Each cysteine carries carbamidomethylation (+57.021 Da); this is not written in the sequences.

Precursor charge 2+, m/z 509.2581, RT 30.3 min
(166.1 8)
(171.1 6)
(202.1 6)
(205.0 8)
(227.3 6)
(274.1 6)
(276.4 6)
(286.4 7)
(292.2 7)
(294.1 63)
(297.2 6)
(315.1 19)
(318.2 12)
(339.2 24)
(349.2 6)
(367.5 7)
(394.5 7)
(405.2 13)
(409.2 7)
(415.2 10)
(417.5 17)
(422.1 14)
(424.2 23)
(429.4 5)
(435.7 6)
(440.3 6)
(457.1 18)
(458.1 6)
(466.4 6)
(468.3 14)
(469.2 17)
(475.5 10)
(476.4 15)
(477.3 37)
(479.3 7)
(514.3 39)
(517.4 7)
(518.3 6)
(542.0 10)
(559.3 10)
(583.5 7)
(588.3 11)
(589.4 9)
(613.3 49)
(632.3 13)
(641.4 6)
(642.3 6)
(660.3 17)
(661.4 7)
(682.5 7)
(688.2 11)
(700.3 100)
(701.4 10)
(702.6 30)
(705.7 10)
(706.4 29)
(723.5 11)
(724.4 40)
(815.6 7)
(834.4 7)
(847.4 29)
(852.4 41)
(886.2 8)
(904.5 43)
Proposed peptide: LGM[+15.9949]SVGYKF, probability 0.99
Modifications: oxidation on M3; Calculated monoisotopic mass: 1016.5001 Da; Precursor mass error: +1.5 ppm; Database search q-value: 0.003; Source protein: Outer membrane protein beta-barrel domain-containing protein (MXAN_5686, Q1D0J9); Position in protein: 180-188; Measured neutral mass: 1016.502 Da; Residues the ladder does not order: none
Annotation: y1 = 166.1 | b2 = 171.1 | y2 = 294.1 | b3 = 318.2 | b4 = 405.2 | y7(2+) = 424.2 | y3-NH3 = 440.3 | y3 = 457.1 | y3+i = 458.1 | y4 = 514.3 | y5 = 613.3 | y6 = 700.3 | y6+i = 701.4 | b7-H2O = 706.4 | b7 = 724.4 | b8-H2O = 834.4 | y7 = 847.4 | b8 = 852.4 | y8 = 904.5

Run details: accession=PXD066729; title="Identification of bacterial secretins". Sample details: material: cell envelope. The protease here was trypsin. The instrument in this experiment was LTQ Orbitrap Elite; ions were fragmented by CID. Fragment tolerance: 0.5 m/z.